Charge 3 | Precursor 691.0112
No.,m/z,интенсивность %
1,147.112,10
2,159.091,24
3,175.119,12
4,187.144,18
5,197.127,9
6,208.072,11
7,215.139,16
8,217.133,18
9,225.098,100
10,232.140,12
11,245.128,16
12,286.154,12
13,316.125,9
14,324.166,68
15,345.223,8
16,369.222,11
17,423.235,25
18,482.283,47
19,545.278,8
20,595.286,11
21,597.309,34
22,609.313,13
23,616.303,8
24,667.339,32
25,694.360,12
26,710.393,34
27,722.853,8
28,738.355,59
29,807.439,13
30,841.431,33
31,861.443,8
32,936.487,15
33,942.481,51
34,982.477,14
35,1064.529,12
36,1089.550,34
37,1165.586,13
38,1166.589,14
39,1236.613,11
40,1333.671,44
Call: SHVVWEPFFTMIDHIGR
Est. probability: 99%
Mods: none
Molecular formula: C97H139N25O24S
Mass error: -1.3 ppm
Matched intensity: 79%
Backbone bonds with an ion: 15 of 16
Peak assignments: 175.119 = y1 | 232.140 = y2 | 345.223 = y3 | 482.283 = y4 | 597.309 = y5 | 710.393 = y6 | 841.431 = y7 | 942.481 = y8 | 1089.550 = y9 | 545.278 = y9++ | 1236.613 = y10 | 1333.671 = y11 | 667.339 = y11++ | 225.098 = b2 | 324.166 = b3 | 423.235 = b4 | 609.313 = b5 | 738.355 = b6 | 982.477 = b8 | 722.853 = y12-H2O++ | 217.133 = internal PF-CO | 245.128 = internal PF | 286.154 = internal VW | 159.091 = immonium W
Likely interfering peptide: ITTQELVDFWK, 2+, precursor 690.36. Ions: 147.112 = y1 | 215.139 = b2 | 595.286 = y4 | 694.360 = y5 | 807.439 = y6 | 936.487 = y7 | 1165.586 = y9

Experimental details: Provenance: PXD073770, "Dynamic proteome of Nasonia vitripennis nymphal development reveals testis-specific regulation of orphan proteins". Taxon: Nasonia vitripennis. The peptides result from digestion with trypsin. Mass spectrometer: Q Exactive HF.